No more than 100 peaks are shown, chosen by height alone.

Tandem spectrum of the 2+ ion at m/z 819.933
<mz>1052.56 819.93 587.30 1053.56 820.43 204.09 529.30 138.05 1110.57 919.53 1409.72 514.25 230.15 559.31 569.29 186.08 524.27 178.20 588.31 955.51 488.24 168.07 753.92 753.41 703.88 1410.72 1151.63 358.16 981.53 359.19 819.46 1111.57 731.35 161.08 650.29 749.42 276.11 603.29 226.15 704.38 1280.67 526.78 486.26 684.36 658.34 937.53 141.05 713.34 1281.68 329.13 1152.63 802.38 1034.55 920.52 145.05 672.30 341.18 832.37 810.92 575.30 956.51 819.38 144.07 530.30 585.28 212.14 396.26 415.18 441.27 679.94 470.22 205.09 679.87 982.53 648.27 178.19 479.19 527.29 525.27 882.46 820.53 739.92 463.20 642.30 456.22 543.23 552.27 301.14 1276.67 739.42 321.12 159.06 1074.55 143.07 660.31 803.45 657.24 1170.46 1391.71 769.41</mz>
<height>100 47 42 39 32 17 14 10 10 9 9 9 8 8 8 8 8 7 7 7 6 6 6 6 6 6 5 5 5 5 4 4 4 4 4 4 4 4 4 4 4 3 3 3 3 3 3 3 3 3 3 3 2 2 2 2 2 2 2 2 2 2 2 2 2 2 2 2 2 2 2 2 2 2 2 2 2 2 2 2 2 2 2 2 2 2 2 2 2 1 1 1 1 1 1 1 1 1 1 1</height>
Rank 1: TKEEVPPTVEPKAVD 99%
Molecular formula: C72H119N17O26; Monoisotopic mass: 1637.8512 Da; Species: Physcomitrium patens; Observed mass: 1637.851 Da; Residues the ladder does not order: P7-T8, P11-A13
Annotation: 529.30 y5, 658.34 y6 +E, 955.51 y9 +PTV, 1052.56 y10 +P, 526.78 y10²⁺, 1151.63 y11 +V, 1280.67 y12 +E, 1409.72 y13 +E, 769.41 y14²⁺ +K, 230.15 b2 +TK, 359.19 b3 +E, 488.24 b4 +E, 587.30 b5 +V, 684.36 b6 +P, 882.46 b8 +PT, 981.53 b9 +V, 1110.57 b10 +E, 703.88 b13²⁺ +PKA, 753.41 b14²⁺ +V, 1034.55 y10-H2O, 1391.71 y13-H2O, 212.14 b2-H2O, 341.18 b3-H2O, 470.22 b4-H2O, 569.29 b5-H2O, 559.31 a5, 810.92 precursor-H2O²⁺, 819.93 precursor²⁺, 226.15 PK internal, 358.16 EEV internal, 396.26 PKAV internal, 486.26 KEEV internal, 524.27 PPTVE internal, 525.27 PPTVE internal 13C, 527.29 y10²⁺ 13C, 530.30 y5 13C, 588.31 b5 13C, 704.38 b13²⁺ 13C, 753.92 b14²⁺ 13C, 820.43 precursor²⁺ 13C, 956.51 y9 13C, 982.53 b9 13C, 1053.56 y10 13C, 1111.57 b10 13C, 1152.63 y11 13C, 1281.68 y12 13C, 1410.72 y13 13C

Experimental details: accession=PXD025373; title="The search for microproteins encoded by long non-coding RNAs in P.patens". Sample origin: Physcomitrium patens. Endogenous peptide extraction as described previously; LC-MS/MS on a Q Exactive HF. Recorded for this sample: material: gametophore; extract: endogenous peptides. Which protease was used? None; the peptides were measured undigested. Acquisition: HCD on Q Exactive HF.